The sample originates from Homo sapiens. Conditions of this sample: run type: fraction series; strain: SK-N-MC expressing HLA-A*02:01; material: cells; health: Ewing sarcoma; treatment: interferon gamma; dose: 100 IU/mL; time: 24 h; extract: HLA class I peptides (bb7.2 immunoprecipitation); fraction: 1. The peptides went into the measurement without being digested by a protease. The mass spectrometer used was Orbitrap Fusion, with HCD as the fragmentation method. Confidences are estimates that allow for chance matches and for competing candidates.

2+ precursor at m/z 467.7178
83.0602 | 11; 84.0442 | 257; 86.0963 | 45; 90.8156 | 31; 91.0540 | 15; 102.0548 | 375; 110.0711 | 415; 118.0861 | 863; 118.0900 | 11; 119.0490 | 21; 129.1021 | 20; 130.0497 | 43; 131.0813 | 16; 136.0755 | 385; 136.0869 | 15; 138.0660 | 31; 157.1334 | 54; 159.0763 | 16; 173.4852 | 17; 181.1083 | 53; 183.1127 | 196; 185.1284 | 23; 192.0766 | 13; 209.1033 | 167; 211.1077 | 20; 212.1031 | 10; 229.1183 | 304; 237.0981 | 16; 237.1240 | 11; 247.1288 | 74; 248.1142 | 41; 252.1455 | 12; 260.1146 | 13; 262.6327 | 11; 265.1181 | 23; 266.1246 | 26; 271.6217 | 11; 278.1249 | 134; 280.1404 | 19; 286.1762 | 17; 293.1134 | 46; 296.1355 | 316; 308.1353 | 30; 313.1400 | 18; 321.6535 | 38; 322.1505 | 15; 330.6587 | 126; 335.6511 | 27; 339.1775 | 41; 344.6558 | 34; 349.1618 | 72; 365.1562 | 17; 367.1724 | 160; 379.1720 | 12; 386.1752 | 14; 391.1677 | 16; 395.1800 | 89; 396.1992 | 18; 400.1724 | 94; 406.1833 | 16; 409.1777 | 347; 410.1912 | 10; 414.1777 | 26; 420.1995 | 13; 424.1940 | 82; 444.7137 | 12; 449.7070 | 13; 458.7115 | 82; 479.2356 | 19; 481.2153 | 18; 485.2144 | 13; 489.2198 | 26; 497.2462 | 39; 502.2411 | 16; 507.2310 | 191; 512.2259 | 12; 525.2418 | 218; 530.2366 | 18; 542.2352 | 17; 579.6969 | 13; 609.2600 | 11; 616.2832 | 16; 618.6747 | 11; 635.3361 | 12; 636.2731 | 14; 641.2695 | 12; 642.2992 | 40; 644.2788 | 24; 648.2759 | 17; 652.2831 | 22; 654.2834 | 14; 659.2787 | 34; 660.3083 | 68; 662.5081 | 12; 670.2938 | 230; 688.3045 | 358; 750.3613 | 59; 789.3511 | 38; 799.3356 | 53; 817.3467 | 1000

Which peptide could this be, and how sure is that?
  SAHAGTYEV | 0.99

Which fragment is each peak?
118.0861 is y1 | 247.1288 is y2 | 410.1912 is y3 | 159.0763 is b2 | 296.1355 is b3 | 367.1724 is b4 | 424.1940 is b5 | 525.2418 is b6 | 688.3045 is b7 | 344.6558 is b7^2 | 817.3467 is b8 | 409.1777 is b8^2 | 229.1183 is y2-H2O | 278.1249 is b3-H2O | 349.1618 is b4-H2O | 406.1833 is b5-H2O | 507.2310 is b6-H2O | 670.2938 is b7-H2O | 335.6511 is b7-H2O^2 | 799.3356 is b8-H2O | 400.1724 is b8-H2O^2 | 131.0813 is a2 | 339.1775 is a4 | 396.1992 is a5 | 497.2462 is a6 | 660.3083 is a7 | 789.3511 is a8 | 458.7115 is parent-H2O^2 | 181.1083 is internal AH-CO | 209.1033 is internal AH | 237.1240 is internal TY-CO | 265.1181 is internal TY | 266.1246 is internal HAG | 280.1404 is internal AHA | 293.1134 is internal YE | 84.0442 is imm. E-H2O | 102.0548 is imm. E | 110.0711 is imm. H | 136.0755 is imm. Y

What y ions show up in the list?
y1, y2 and y3.

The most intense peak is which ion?
m/z 817.3467 is b8: the first 8 residues (SAHAGTYE), charge 1+.

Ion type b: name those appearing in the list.
b2, b3, b4, b5, b6, b7 and b8.